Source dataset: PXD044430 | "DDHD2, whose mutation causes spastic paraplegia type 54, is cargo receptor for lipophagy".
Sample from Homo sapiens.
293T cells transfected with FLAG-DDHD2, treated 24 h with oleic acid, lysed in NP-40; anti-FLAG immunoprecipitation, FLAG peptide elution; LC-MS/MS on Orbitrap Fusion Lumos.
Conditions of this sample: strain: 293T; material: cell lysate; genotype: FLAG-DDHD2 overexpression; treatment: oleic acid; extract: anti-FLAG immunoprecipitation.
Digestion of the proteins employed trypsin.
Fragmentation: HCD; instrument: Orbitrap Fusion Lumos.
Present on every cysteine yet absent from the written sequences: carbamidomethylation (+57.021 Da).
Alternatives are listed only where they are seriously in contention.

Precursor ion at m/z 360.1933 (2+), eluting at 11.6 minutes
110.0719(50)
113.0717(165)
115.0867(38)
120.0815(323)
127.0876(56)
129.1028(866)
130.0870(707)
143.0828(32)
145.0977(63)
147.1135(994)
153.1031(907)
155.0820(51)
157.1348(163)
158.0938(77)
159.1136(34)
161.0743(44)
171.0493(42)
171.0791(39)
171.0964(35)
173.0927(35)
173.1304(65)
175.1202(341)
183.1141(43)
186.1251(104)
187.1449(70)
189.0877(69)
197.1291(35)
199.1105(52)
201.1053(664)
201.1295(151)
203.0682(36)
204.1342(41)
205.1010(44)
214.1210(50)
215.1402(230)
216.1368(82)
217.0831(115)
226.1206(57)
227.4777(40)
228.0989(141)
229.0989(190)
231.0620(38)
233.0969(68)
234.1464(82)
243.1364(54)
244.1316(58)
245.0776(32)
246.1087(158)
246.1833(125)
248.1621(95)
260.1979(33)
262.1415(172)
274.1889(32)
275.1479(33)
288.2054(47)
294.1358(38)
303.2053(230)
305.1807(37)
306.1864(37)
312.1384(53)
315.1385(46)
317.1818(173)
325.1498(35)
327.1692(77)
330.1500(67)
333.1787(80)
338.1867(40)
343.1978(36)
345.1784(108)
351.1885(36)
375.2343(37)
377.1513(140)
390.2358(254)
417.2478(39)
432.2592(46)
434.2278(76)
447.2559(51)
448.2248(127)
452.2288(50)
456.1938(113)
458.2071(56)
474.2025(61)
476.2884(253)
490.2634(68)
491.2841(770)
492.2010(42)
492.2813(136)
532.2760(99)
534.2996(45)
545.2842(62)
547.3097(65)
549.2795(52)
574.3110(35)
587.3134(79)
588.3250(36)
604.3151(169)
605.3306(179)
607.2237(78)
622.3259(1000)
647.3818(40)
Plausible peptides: {"PMTSGVK": 0.99}
Chemical formula: C30H54N8O10S | Calculated mass: 718.3684 Da | Precursor mass error: +5.1 ppm | Matched intensity: 51% | Bonds covered: 6 of 6 | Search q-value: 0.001 | Protein: Sarcoplasmic/endoplasmic reticulum calcium ATPase 2 (ATP2A2, P16615) | Organism: Homo sapiens | Cleavage: one end was not made by the enzyme
Assignments: 129.10 y_1-18, 130.09 y_1-17, 147.11 y_1, 201.11 a_2, 226.12 internal SGV-18, 228.10 internal TSG-18, 229.10 b_2, 244.13 internal SGV, 246.11 internal TSG, 246.18 y_2, 303.21 y_3, 312.14 b_3-18, 330.15 b_3, 345.18 internal TSGV, 351.19 precursor-18^2, 377.15 internal MTSG, 390.24 y_4, 456.19 b_5-18, 474.20 b_5, 491.28 y_5, 604.32 y_6-18, 622.33 y_6